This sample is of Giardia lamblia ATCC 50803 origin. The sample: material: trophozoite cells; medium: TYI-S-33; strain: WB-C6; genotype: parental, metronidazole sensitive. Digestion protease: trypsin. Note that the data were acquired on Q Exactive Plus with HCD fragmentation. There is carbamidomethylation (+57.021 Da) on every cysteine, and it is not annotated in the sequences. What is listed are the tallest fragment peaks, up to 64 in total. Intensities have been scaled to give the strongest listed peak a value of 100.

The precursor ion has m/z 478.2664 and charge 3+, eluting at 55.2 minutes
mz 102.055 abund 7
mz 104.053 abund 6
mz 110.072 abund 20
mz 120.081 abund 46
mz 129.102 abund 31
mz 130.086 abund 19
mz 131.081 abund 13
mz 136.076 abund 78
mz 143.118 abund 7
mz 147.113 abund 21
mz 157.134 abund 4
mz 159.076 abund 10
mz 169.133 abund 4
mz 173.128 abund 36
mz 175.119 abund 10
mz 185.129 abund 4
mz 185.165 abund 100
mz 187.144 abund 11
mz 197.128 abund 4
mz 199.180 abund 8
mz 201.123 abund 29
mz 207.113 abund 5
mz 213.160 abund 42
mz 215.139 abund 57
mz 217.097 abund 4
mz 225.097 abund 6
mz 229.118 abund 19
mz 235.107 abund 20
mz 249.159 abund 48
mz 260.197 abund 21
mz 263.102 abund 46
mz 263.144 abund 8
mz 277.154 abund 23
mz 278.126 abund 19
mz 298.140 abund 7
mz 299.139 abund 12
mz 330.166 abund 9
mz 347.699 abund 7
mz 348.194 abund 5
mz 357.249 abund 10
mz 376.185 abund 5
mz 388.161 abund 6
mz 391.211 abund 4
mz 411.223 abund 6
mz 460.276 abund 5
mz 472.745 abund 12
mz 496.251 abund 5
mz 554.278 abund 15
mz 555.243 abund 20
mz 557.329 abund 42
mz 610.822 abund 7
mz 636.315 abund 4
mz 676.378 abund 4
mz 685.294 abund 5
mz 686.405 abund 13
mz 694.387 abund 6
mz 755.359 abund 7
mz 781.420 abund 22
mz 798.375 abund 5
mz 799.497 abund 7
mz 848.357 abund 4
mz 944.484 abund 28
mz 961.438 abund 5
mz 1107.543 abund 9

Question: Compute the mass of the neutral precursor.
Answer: Using (m/z − 1.00728) × 3, the mass is 1431.777 Da.

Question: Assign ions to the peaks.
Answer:
y1 +K	147.113
y2 +L	260.197
y4 +AE	460.276
y5 +P	557.329
y6 +H	694.387
y6++	347.699
y7 +S	781.420
y7++	391.211
y8 +Y	944.484
y8++	472.745
y9 +Y	1107.543
y9++	554.278
y10++ +L	610.822
b2 +IV	213.160
y1-H2O	129.102
y1-NH3	130.086
y6-H2O	676.378
a2	185.165
int SH	225.097
int LY-CO	249.159
int LY	277.154
int PAE	298.140
int YSH	388.161
int PAEL	411.223
immonium E	102.055
immonium H	110.072
immonium Y	136.076

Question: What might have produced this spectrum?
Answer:
#1 IVLYYSHPAELK: 99%

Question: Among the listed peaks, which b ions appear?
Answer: b2.

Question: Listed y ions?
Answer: y1, y2, y4, y5, y6, y7, y8, y9 and y10.

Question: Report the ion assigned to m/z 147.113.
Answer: Identity of m/z 147.113: y1 - the last residue (K), charge 1+.

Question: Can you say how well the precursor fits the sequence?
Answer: m/z (calc) = 478.2660; error = +0.8 ppm.